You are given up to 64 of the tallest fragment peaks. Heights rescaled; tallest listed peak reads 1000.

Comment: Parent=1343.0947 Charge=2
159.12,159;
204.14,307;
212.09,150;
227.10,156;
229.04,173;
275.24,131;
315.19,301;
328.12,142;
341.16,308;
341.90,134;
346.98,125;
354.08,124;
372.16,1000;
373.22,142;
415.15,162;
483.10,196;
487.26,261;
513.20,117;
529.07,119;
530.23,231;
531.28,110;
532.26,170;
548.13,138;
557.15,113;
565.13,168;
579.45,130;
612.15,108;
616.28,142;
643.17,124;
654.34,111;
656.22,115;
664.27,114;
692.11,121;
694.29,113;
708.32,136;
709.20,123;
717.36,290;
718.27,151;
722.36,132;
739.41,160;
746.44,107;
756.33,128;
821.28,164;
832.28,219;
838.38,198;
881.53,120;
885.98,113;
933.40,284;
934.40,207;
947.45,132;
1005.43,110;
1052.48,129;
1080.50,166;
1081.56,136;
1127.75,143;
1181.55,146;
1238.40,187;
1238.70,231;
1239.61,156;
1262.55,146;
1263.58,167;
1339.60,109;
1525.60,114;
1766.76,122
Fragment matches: none made
Candidate: none found
Measured neutral mass: 2684.175 Da

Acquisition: The sample was digested using trypsin. Dissociation method: HCD. The fragment scans are low resolution (about ±0.5 m/z).